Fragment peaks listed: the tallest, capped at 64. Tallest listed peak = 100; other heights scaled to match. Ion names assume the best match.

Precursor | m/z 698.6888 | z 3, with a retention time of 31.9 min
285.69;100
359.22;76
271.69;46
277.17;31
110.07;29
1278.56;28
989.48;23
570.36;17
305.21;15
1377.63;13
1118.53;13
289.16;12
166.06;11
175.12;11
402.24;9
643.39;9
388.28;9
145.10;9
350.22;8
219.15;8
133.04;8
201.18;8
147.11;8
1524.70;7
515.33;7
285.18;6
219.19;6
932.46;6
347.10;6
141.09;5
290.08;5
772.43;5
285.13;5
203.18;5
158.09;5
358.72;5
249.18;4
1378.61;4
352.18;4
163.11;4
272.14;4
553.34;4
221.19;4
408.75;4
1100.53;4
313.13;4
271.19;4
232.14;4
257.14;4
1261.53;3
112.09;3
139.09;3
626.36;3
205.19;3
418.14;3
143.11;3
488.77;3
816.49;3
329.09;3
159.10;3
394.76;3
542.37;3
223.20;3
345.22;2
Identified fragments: 285.69 (b2^2+), 359.22 (b3^2+), 277.17 (b2-NH3^2+), 110.07 (imm. H), 1278.56 (y11), 989.48 (y9), 570.36 (b2), 1377.63 (y12), 1118.53 (y10), 289.16 (y3), 175.12 (y1), 402.24 (y4), 643.39 (y6), 350.22 (b3-H2O^2+), 133.04 (imm. C(cam)), 1524.70 (y13), 515.33 (y5), 932.46 (y8), 347.10 (int(C[+57.0215]EG)), 290.08 (int(C[+57.0215]E)), 772.43 (y7), 285.13 (int(HF)), 158.09 (y1-NH3), 272.14 (y3-NH3), 553.34 (b2-NH3), 408.75 (b4^2+), 1100.53 (y10-H2O), 232.14 (y2), 257.14 (int(HF-CO)), 1261.53 (y11-NH3), 112.09 (imm. R-NH3), 626.36 (y6-NH3), 418.14 (int(C[+57.0215]EQ)), 488.77 (b5^2+), 816.49 (b4), 329.09 (int(C[+57.0215]EG-H2O)), 542.37 (a2)
Possible identities:
* [+304.2054]-KHFVC[+57.0215]EGC[+57.0215]EQLLGGR | 98%
Calculated monoisotopic mass: 2093.0453 Da
Mass error: -0.4 ppm
Matched intensity: 72%
Bond coverage: 13 of 14

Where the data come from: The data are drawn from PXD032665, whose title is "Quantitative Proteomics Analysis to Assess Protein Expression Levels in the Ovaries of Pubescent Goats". Sample species: Capra hircus. Recorded for this sample: strain: Anhui white goat; material: ovary; itraq mix: prepubertal and pubertal ovaries. The sample was digested using trypsin. Measured on Q Exactive HF.